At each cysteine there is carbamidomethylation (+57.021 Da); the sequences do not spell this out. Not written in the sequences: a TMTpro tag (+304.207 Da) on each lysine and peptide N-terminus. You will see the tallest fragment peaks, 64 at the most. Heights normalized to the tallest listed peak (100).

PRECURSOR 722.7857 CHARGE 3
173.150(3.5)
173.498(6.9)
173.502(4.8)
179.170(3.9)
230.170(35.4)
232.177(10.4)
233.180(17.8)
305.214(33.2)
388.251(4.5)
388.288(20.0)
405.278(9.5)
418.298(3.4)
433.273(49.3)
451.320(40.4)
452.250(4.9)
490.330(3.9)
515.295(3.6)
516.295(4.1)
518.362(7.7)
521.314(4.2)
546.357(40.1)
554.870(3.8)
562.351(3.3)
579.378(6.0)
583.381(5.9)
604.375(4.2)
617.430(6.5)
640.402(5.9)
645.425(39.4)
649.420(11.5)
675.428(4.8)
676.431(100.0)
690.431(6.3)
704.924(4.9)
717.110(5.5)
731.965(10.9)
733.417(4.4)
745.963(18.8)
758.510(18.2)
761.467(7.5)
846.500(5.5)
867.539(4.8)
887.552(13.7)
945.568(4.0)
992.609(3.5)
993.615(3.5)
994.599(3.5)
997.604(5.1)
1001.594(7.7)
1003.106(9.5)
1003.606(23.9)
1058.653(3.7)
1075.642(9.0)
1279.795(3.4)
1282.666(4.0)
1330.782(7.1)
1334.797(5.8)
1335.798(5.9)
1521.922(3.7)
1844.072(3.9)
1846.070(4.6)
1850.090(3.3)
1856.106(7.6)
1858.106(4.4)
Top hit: QLVLENGKPQK
Confidence: 99%
Modifications: only the fixed ones | Chemical formula: C79[13C]21H171N19[15N]6O26 | Theoretical neutral mass: 2165.3354 Da | Precursor mass error: -0.0 ppm | Matched intensity: 62% | Backbone bonds with an ion: 10 of 10 | From protein: Elongation of very long chain fatty acids protein 4 (Elovl4, A6I1R8) | Location: 297-307 | Organism: Rattus norvegicus | Residues whose order the peaks leave open: none
Peak labels:
173.150(3.5) ?
173.498(6.9) ?
173.502(4.8) ?
179.170(3.9) ?
230.170(35.4) ?
232.177(10.4) ?
233.180(17.8) ?
305.214(33.2) cleaved tag
388.251(4.5) ?
388.288(20.0) ?
405.278(9.5) a1
418.298(3.4) ?
433.273(49.3) b1
451.320(40.4) y1
452.250(4.9) ?
490.330(3.9) internal-GK
515.295(3.6) ?
516.295(4.1) ?
518.362(7.7) a2
521.314(4.2) ?
546.357(40.1) b2
554.870(3.8) y4(2+)
562.351(3.3) y2-NH3
579.378(6.0) y2
583.381(5.9) y5(2+)
604.375(4.2) internal-NGK
617.430(6.5) a3
640.402(5.9) y6(2+)
645.425(39.4) b3
649.420(11.5) ?
675.428(4.8) ?
676.431(100.0) y3
690.431(6.3) ?
704.924(4.9) y7(2+)
717.110(5.5) precursor-NH3(3+)
731.965(10.9) ?
733.417(4.4) internal-ENGK
745.963(18.8) b8(2+)
758.510(18.2) b4
761.467(7.5) y8(2+)
846.500(5.5) ?
867.539(4.8) y10(2+)
887.552(13.7) b5
945.568(4.0) ?
992.609(3.5) ?
993.615(3.5) ?
994.599(3.5) ?
997.604(5.1) ?
1001.594(7.7) b6
1003.106(9.5) ?
1003.606(23.9) ?
1058.653(3.7) ?
1075.642(9.0) ?
1279.795(3.4) y6
1282.666(4.0) ?
1330.782(7.1) ?
1334.797(5.8) ?
1335.798(5.9) ?
1521.922(3.7) y8
1844.072(3.9) ?
1846.070(4.6) ?
1850.090(3.3) ?
1856.106(7.6) ?
1858.106(4.4) ?

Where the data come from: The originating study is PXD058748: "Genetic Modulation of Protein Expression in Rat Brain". Organism of origin: Rattus norvegicus. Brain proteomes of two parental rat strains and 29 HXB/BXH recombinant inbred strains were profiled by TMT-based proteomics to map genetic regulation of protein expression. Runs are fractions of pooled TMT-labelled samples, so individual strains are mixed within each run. Sample details: material: whole brain. Enzyme used for proteolysis: trypsin. These are HCD spectra acquired on Orbitrap Fusion.